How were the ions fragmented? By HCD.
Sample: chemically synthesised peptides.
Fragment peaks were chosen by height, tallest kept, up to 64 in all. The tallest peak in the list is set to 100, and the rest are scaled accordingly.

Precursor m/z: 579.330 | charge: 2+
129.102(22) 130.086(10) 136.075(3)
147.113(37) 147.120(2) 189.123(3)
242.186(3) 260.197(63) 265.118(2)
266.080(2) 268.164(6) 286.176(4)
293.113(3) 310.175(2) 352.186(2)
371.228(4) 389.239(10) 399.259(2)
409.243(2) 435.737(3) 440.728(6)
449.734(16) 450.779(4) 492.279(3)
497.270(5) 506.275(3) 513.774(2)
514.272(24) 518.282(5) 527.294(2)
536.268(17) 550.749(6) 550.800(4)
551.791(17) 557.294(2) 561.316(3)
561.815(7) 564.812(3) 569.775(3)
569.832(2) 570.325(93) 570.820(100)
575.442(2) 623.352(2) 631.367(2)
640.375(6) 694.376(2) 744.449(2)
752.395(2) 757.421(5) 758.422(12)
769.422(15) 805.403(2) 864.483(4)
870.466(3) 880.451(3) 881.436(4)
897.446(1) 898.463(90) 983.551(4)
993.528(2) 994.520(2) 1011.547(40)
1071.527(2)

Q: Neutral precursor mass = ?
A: Computed: 1156.645 Da. Method: (m/z − 1.00728) × 2.

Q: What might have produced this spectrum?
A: QERLIEEIK (99%)

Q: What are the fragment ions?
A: 129.102 (y1-H2O) | 130.086 (y1-NH3) | 147.113 (y1) | 242.186 (y2-H2O) | 260.197 (y2) | 371.228 (y3-H2O) | 389.239 (y3) | 440.728 (b7-H2O^2+) | 449.734 (b7^2+) | 450.779 (y7^2+) | 497.270 (b8-H2O^2+) | 506.275 (b8^2+) | 518.282 (y4) | 527.294 (b4) | 570.325 (precursor-H2O^2+) | 570.820 (precursor-NH3^2+) | 623.352 (b5-NH3) | 631.367 (y5) | 640.375 (b5) | 744.449 (y6) | 752.395 (b6-NH3) | 769.422 (b6) | 870.466 (a7) | 880.451 (b7-H2O) | 881.436 (b7-NH3) | 898.463 (b7) | 983.551 (a8) | 993.528 (b8-H2O) | 994.520 (b8-NH3) | 1011.547 (b8)

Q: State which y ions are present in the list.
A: y1, y2, y3, y4, y5, y6 and y7.